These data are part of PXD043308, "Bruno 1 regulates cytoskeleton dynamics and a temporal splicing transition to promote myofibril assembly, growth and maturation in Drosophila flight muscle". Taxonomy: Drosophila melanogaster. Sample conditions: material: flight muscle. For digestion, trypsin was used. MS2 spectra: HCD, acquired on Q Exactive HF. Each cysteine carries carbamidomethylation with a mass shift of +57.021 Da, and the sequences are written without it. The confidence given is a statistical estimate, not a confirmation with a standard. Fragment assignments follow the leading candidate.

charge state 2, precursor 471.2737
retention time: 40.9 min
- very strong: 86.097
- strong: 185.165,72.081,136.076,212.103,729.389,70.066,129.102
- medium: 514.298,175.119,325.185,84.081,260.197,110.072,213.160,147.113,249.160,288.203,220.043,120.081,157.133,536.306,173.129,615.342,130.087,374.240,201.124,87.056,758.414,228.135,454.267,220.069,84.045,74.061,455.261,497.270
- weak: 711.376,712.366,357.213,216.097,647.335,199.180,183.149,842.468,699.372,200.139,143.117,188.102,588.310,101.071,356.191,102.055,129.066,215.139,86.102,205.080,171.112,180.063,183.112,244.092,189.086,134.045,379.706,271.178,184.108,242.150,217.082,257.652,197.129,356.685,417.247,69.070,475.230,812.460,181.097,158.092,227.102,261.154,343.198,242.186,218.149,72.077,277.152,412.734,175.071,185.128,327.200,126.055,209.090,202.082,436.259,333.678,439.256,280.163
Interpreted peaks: immonium P 70.066 | immonium V 72.081 | immonium T 74.061 | immonium E-H2O 84.045 | immonium L/I 86.097 | immonium N 87.056 | immonium E 102.055 | y1-NH3 158.092 | y1 175.119 | a2 185.165 | internal NT-CO 188.102 | internal LN-CO 200.139 | internal PE-H2O 209.090 | b2 213.160 | internal NT 216.097 | internal PE 227.102 | internal LN 228.135 | y4++ 257.652 | y2-NH3 271.178 | y2 288.203 | b3 327.200 | y6-H2O++ 356.191 | y6-NH3++ 356.685 | y7-H2O++ 412.734 | y3 417.247 | y4-NH3 497.270 | y4 514.298 | y5 615.342 | y6-H2O 711.376 | y6-NH3 712.366 | y6 729.389 | y7 842.468
Proposed sequence: VLNTPELR
Probability correct: 0.99
Other candidates: none
Modifications: none; Share of listed intensity explained: 54%; From protein: Aspartate aminotransferase, cytoplasmic (Got1, Q8IHB4); Protein positions: 334-341